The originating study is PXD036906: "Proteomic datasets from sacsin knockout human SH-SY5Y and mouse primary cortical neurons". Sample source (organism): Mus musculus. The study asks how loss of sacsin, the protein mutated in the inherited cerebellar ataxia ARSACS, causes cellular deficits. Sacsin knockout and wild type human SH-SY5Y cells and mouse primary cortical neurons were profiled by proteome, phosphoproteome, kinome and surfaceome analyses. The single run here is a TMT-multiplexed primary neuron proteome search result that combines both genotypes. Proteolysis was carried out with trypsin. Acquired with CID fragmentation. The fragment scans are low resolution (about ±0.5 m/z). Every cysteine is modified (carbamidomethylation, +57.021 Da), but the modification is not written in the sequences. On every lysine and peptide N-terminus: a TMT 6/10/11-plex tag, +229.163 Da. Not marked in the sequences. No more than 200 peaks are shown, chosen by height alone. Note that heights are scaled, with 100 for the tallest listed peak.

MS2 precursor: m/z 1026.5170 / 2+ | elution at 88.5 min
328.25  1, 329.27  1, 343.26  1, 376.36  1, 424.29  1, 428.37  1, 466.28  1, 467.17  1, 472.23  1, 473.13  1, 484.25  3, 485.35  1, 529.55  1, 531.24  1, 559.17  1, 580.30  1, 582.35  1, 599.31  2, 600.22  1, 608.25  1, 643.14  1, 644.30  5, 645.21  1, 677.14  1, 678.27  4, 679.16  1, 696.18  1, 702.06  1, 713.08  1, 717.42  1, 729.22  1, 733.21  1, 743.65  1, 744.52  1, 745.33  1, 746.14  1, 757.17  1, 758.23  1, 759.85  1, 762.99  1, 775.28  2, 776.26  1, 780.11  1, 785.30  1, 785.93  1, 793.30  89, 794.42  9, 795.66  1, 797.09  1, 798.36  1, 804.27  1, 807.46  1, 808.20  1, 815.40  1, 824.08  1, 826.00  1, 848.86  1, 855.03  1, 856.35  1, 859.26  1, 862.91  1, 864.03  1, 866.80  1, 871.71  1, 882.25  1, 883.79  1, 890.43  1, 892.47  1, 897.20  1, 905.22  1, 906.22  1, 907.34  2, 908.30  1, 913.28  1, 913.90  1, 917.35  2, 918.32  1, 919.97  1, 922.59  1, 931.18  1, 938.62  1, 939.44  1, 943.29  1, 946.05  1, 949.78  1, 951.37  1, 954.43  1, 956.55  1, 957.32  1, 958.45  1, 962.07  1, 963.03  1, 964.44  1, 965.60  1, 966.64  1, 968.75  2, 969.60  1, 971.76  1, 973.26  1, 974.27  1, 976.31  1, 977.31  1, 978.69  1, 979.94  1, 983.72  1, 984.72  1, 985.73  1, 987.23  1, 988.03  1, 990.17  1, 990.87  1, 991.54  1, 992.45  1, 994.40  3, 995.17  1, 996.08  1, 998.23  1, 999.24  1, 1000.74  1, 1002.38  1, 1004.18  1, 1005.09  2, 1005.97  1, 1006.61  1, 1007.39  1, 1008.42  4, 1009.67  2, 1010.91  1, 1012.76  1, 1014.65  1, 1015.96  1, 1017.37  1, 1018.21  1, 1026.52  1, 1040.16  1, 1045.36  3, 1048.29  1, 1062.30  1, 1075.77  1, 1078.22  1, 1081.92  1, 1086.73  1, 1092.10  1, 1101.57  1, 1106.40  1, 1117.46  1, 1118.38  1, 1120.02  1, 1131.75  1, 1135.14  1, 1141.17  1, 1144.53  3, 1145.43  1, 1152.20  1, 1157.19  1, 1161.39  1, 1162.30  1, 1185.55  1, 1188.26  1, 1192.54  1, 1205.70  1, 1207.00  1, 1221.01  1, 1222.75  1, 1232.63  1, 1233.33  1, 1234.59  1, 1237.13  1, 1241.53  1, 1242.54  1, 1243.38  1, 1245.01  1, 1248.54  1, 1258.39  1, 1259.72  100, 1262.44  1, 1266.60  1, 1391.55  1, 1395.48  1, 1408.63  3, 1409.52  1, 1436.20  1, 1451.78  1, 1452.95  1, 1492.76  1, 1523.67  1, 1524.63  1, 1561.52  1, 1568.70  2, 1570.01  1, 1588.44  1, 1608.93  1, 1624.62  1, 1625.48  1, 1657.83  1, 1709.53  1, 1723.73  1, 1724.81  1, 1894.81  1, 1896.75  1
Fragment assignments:
- 1259.72: b9
- 793.30: y7
- 794.42: y7 13C
- 644.30: b4
- 678.27: y6-18
- 484.25: y4
- 1408.63: y12
- 1045.36: b7
- 1144.53: b8
- 1568.70: b12
- 775.28: y7-18
- 917.35: b6
- 1409.52: y12 13C
- 485.35: y4 13C
- 776.26: y7-18 13C
- 1145.43: b8 13C
- 679.16: y6-18 13C
- 645.21: b4 13C
- 918.32: b6 13C
Candidates:
- VVTDCIQVDPPDRPPD (99%)
Modifications: only the fixed ones
Elemental formula: C85[13C]4H143N22[15N]O30S
Error: -0.1 ppm
Matched intensity: 73%
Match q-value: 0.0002
Protein match: Mucolipin-1 (Mcoln1, Q99J21)
Specificity: one end was not made by the enzyme